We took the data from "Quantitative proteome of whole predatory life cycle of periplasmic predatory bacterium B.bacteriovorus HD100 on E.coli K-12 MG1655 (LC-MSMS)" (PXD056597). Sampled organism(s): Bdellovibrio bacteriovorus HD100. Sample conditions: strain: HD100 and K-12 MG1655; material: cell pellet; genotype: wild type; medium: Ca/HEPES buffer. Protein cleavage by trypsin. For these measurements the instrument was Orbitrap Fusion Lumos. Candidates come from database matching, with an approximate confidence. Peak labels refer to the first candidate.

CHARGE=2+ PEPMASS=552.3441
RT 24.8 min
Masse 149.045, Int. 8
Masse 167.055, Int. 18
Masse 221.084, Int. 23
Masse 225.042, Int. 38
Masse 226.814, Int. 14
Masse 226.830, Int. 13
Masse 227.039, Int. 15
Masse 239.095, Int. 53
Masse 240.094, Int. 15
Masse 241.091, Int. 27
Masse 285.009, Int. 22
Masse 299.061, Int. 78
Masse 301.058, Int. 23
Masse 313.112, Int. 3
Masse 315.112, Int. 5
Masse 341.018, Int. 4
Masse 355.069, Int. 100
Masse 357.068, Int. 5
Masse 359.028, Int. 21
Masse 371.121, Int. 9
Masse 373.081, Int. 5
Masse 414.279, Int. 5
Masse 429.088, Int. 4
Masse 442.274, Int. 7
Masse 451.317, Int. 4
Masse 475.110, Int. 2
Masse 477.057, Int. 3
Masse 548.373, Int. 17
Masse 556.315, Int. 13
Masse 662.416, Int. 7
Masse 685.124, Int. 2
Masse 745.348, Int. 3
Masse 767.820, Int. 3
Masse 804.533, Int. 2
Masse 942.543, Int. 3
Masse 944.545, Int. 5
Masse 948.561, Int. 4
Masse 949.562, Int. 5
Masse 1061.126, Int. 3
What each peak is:
451.317 y1
548.373 y2
556.315 b5
Suggested sequence: [Acetyl]-MIIGVPK[TMTpro], very likely
Molecular formula: C45[13C]7H91N9[15N]2O12S
Theoretical neutral mass: 1102.6745 Da
Explained intensity: 6%
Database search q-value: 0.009
Protein: Alanine dehydrogenase (alaDH, Q6MKC3)
Organism: Bdellovibrio bacteriovorus